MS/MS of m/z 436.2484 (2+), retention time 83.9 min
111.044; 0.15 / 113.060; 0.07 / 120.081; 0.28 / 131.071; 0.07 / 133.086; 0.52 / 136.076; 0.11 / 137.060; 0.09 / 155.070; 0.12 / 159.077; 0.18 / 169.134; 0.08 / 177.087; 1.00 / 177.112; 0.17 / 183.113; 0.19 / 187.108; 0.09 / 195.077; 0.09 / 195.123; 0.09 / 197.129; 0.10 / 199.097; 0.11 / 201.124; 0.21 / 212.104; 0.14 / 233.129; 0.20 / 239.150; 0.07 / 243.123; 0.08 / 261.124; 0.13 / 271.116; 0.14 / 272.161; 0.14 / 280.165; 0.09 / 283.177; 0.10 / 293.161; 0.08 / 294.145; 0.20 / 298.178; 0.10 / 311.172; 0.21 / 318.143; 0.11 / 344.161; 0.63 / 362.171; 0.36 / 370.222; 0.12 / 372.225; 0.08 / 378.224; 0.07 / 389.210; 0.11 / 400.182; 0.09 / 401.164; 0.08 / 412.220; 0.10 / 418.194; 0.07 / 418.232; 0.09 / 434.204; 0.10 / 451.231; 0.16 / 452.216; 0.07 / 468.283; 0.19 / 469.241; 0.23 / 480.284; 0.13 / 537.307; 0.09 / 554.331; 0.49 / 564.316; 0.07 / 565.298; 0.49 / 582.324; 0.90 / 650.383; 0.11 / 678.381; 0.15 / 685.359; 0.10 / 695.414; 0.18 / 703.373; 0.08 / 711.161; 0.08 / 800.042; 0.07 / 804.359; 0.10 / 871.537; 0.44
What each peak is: 177.087 -> y2 | 212.104 -> b2 | 311.172 -> b3 | 412.220 -> b4 | 469.241 -> b5 | 582.324 -> b6 | 695.414 -> b7 | 159.077 -> y2-H2O | 272.161 -> y3-H2O | 195.077 -> b2-NH3 | 293.161 -> b3-H2O | 294.145 -> b3-NH3 | 451.231 -> b5-H2O | 452.216 -> b5-NH3 | 564.316 -> b6-H2O | 565.298 -> b6-NH3 | 678.381 -> b7-NH3 | 283.177 -> a3 | 554.331 -> a6 | 280.165 -> int PVT-H2O | 298.178 -> int PVT | 468.283 -> int PVTGL
What it could be:
- NPVTGLLSA, very strong
Molecular formula: C38H66N10O13 | Error: +1.3 ppm | Matched intensity: 46% | Bonds covered: 6 of 8 | Neutral mass: 870.482 Da

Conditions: Sample organism: Homo sapiens. Sample conditions: material: primary tumor tissue (colon); clinical group: colorectal adenocarcinoma; extract: HLA class I peptides (W6/32 immunoprecipitation). Undigested sample; no protease applied. Instrument | Orbitrap Ascend.